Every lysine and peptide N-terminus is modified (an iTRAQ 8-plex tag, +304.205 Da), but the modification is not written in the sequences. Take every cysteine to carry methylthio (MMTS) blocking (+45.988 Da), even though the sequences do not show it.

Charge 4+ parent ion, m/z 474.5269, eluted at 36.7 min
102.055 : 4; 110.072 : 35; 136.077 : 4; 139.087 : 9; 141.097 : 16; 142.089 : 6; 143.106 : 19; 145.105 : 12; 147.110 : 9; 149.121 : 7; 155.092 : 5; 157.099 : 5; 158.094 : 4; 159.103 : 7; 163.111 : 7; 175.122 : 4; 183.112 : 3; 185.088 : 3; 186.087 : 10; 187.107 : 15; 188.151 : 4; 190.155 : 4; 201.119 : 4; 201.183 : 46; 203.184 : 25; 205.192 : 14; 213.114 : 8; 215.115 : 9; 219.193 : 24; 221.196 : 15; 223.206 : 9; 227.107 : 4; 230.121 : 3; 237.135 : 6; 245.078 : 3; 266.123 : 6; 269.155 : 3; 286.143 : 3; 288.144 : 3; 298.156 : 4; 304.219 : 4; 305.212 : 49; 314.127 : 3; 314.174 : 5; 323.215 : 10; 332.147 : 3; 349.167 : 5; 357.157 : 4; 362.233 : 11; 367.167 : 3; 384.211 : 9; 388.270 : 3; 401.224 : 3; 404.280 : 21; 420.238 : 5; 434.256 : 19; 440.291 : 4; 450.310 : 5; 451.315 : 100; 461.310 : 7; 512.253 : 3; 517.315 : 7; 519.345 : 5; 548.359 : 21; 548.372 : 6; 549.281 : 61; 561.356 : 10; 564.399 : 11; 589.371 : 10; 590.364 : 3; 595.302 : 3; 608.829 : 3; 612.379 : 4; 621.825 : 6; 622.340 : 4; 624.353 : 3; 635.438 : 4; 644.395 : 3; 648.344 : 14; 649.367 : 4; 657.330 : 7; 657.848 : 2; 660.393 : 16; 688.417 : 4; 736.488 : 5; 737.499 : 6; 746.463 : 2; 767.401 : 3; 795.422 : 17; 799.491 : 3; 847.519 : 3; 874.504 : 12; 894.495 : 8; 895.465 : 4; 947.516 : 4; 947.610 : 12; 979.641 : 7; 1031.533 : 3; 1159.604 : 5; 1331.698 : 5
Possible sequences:
- EDVFVHQTAIK	99%
Elemental formula: C72[13C]14H139N21[15N]2O24; Calculated monoisotopic mass: 1894.0774 Da; Intensity explained: 37%; Bonds covered: 10 of 10
Peak assignments:
102.06 E immonium
110.07 H immonium
305.21 whole tag
434.26 b(1)
451.32 y(1)
549.28 b(2)
564.40 y(2)
621.83 b(8)-18^2+
635.44 y(3)
648.34 b(3)
657.33 b(9)-18^2+
657.85 b(9)-17^2+
736.49 y(4)
795.42 b(4)
847.52 y(5)-17
894.50 b(5)
1031.53 b(6)
1159.60 b(7)
1331.70 b(9)

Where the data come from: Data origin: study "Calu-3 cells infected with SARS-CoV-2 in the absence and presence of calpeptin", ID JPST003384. This sample is of Homo sapiens origin. The sample: strain: Calu-3; material: cells. Cleavage enzyme: trypsin. Spectra were acquired on TripleTOF 5600.